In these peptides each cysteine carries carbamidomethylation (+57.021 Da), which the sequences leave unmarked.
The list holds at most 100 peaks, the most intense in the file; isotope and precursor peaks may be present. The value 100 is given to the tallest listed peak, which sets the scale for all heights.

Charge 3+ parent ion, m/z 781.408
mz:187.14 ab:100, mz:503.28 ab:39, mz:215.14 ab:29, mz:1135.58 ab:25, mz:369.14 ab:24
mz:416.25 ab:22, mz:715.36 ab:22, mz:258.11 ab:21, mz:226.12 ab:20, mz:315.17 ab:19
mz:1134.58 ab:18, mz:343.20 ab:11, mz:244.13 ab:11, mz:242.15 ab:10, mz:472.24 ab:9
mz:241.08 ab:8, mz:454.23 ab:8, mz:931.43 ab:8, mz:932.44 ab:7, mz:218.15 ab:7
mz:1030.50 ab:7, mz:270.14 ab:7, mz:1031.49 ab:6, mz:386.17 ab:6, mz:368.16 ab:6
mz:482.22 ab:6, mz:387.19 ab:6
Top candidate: TLQEQIVSGDIKVESPN[Deamidated]SPTAK (prob. 90%)
Mods: deamidation on N17 | Molecular formula: C100H168N26O38 | Theoretical neutral mass: 2341.2013 Da | Share of listed intensity explained: 76% | Measured neutral mass: 2341.202 Da | Order taken from the database: T1-L2, Q5-K12, E14-S15, P16-N17, P19-T20, A21-K22
Assigned peaks:
mz,ion
187.14,a2
215.14,b2
218.15,y2
226.12,int VSG-18
242.15,int LQ
244.13,int VSG
258.11,int QE
270.14,int PTA
343.20,b3
368.16,int QEQ-18
386.17,int QEQ
416.25,y4
454.23,b4-18
472.24,b4
503.28,y5
715.36,y7
931.43,y9
932.44,y9 13C
1030.50,y10

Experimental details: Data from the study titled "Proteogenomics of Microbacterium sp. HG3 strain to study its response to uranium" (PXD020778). The sample derives from Microbacterium sp. The sample: strain: HG3. The enzyme used for digestion was trypsin. Acquired on Q Exactive HF.